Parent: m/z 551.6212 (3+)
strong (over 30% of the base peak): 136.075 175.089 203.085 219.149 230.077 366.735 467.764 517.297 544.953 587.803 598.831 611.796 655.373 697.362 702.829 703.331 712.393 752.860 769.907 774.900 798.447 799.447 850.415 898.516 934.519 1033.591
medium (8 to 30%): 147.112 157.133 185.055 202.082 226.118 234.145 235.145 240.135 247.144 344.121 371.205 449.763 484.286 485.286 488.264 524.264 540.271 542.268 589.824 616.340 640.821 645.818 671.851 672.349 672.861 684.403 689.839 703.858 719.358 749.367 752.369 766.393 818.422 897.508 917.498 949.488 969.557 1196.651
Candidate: NDNLYVSDLKDKTK 0.99
Molecular formula: C71H117N19O26
Calculated monoisotopic mass: 1651.8417 Da
Precursor mass error: +0.0 ppm
Intensity explained: 31%
Bonds covered: 8 of 13
Protein: Zinc-ribbon domain-containing protein (CLOSTASPAR_02760, C0D0H4)
Protein positions: 292-305
Species: [Clostridium] asparagiforme
Fragment matches:
  147.11 y1
  366.74 y6 2+
  934.52 y8
  467.76 y8 2+
  1033.59 y9
  517.30 y9 2+
  1196.65 y10
  598.83 y10 2+
  655.37 y11 2+
  712.39 y12 2+
  769.91 y13 2+
  230.08 b2
  344.12 b3
  917.50 y8-NH3
  589.82 y10-H2O 2+
  202.08 a2
  136.08 imm Y

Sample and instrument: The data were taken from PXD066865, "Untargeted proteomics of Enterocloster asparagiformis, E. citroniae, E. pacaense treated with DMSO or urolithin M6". Experimental condition: material: cell lysate; treatment: vehicle (DMSO); time: 4 h. Proteins were cut into peptides with trypsin. Analysis was carried out on Orbitrap Fusion.